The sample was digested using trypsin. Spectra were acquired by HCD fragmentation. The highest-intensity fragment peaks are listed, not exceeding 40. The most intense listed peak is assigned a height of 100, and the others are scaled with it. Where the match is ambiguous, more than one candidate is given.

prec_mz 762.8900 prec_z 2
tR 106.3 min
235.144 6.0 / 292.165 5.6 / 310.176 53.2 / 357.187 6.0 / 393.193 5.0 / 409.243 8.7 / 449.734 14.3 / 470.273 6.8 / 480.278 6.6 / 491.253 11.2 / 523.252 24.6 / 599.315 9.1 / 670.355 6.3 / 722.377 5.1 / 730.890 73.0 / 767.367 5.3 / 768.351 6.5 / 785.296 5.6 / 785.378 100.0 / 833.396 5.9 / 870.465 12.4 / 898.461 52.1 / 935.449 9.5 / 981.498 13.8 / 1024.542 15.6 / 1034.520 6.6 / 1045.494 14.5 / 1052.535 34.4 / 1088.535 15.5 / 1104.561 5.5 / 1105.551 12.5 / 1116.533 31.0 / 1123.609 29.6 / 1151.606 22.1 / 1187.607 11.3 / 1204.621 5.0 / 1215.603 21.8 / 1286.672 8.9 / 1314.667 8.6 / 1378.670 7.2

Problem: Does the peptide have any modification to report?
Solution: Yes, oxidation on M9.

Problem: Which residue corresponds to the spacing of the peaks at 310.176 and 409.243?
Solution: Observed 99.067, residue mass 99.068, matched to valine (V).

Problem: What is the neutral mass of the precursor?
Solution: Neutral mass: 1523.765 Da; formula: (m/z − 1.00728) × 2.

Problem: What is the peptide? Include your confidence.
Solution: RAEIEADIM(ox)AVYK
Confidence in the match: 99%

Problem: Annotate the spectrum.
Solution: y2-18 292.165, y2 310.176, b3 357.187, b7^2+ 393.193, y3 409.243, b8^2+ 449.734, b4 470.273, y4 480.278, b9^2+ 523.252, b5 599.315, b6 670.355, p-64^2+ 730.890, b7-18 767.367, b7-17 768.351, b7 785.378, a8 870.465, b8 898.461, b9-64 981.498, b9 1045.494, b10-64 1052.535, a10 1088.535, b10 1116.533, b11-64 1151.606, a11 1187.607, b11 1215.603, b12-64 1314.667, b12 1378.670